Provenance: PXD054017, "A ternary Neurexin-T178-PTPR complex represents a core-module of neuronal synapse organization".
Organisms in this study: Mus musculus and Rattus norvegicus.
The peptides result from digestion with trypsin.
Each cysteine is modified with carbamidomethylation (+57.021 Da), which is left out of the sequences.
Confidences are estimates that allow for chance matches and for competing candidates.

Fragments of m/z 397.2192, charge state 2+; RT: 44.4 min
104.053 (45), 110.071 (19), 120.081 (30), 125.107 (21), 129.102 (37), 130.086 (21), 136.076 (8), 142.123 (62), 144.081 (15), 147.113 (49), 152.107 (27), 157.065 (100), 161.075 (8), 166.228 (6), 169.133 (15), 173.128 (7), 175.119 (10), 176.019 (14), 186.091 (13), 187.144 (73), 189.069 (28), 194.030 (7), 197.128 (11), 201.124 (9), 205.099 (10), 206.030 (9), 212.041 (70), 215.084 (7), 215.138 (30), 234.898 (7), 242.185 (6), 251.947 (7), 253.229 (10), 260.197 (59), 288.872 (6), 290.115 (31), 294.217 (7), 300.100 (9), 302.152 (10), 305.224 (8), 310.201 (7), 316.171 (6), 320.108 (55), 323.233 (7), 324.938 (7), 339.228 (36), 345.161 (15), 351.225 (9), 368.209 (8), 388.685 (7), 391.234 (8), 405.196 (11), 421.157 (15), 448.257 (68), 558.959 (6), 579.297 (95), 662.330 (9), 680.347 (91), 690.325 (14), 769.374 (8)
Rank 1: LTMGMLK, probability 99%
Modifications: none | Molecular formula: C34H64N8O9S2 | Monoisotopic mass: 792.4238 Da
Peak assignments: 104.053 immonium M | 129.102 y1-H2O | 130.086 y1-NH3 | 147.113 y1 | 187.144 a2 | 197.128 b2-H2O | 215.138 b2 | 242.185 y2-H2O | 260.197 y2 | 290.115 TMG internal | 302.152 GML internal | 320.108 MGM internal | 391.234 y3 | 421.157 TMGM internal | 448.257 y4 | 579.297 y5 | 662.330 y6-H2O | 680.347 y6